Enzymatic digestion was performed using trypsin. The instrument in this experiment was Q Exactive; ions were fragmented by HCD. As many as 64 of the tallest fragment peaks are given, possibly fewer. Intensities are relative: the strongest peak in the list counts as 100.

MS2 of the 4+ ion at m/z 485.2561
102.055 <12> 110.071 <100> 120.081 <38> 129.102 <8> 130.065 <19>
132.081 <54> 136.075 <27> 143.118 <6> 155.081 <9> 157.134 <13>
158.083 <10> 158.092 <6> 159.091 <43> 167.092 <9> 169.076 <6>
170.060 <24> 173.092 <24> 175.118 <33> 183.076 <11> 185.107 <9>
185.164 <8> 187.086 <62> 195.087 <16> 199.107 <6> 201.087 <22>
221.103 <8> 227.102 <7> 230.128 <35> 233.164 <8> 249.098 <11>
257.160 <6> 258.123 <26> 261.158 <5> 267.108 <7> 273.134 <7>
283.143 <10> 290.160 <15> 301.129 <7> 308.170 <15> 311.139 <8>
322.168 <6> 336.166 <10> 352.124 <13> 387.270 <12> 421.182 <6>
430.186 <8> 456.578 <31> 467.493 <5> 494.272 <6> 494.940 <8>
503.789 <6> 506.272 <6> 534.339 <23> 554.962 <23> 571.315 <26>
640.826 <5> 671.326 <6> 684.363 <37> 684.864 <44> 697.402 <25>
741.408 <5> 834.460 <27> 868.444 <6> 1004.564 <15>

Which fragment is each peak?
| m/z | ion |
|---|---|
| 102.06 | immonium E |
| 110.07 | immonium H |
| 120.08 | immonium F |
| 136.08 | immonium Y |
| 158.09 | y(1)-NH3 |
| 159.09 | immonium W |
| 167.09 | internal-HG-CO |
| 173.09 | internal-EA-CO |
| 175.12 | y(1) |
| 183.08 | internal-EA-H2O |
| 195.09 | internal-HG |
| 199.11 | internal-PE-CO |
| 201.09 | internal-EA |
| 227.10 | internal-PE |
| 230.13 | a(2) |
| 233.16 | internal-FI-CO |
| 249.10 | internal-EH-H2O |
| 257.16 | y(2)-NH3 |
| 258.12 | b(2) |
| 261.16 | internal-FI |
| 267.11 | internal-EH |
| 273.13 | internal-HY-CO |
| 283.14 | internal-YF-CO |
| 301.13 | internal-HY |
| 308.17 | internal-HGI |
| 311.14 | internal-YF |
| 387.27 | y(3) |
| 421.18 | internal-PEHG |
| 456.58 | y(11)+++ |
| 467.49 | y(15)++++ |
| 494.27 | y(12)+++ |
| 534.34 | y(4) |
| 571.32 | y(9)++ |
| 671.33 | internal-PEHGIH |
| 684.36 | y(11)++ |
| 684.86 | y(11)++ 13C |
| 697.40 | y(5) |
| 834.46 | y(6) |
| 1004.56 | y(8) |

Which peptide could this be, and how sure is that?
AWEALPEHGIHYFIVR
Conf.: firm